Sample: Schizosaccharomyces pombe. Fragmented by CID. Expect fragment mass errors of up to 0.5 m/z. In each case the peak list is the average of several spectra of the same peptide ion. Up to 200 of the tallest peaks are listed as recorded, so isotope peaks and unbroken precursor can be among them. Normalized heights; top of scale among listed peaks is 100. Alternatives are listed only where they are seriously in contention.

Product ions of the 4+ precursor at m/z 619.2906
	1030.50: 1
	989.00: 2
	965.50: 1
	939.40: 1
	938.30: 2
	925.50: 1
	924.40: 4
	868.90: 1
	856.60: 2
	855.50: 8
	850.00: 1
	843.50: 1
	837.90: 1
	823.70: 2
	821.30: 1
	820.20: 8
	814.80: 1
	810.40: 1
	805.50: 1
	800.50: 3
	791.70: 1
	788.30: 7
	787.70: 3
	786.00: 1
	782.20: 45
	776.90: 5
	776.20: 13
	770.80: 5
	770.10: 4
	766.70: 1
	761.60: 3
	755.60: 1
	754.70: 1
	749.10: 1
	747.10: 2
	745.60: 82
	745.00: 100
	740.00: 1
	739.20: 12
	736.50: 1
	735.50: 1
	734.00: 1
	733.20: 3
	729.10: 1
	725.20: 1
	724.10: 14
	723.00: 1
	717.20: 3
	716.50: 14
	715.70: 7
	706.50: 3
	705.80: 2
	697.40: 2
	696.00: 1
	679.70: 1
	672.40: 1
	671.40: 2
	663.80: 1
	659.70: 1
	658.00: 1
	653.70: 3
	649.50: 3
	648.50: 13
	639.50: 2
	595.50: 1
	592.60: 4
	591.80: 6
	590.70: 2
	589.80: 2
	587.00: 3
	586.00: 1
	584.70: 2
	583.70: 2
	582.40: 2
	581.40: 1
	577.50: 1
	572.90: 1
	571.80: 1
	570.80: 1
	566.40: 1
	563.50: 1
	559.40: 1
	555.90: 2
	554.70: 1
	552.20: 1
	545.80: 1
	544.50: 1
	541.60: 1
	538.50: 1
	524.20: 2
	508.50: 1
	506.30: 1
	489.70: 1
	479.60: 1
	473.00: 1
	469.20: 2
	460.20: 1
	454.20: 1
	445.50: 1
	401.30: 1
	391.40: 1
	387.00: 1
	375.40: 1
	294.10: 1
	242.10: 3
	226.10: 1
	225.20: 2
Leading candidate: IQSGLEHAVEDLGSTHEYWM[+15.9949]R - high
Modified residues: oxidation on M20; Chemical formula: C107H160N30O36S; Monoisotopic mass: 2473.1332 Da; Intensity explained: 34%; Protein's organism: Schizosaccharomyces pombe; Order taken from the database: I1-Q2, S3-H7, V9-E10, G13-H16, Y18-R21
Assigned peaks: 671.40 -> y4, 800.50 -> y5, 591.80 -> y9^2+, 648.50 -> y10^2+, 705.80 -> y11^2+, 820.20 -> y13^2+, 855.50 -> y14^2+, 745.00 -> y19^3+, 242.10 -> b2, 739.20 -> y19-18^3+, 672.40 -> y4 isotope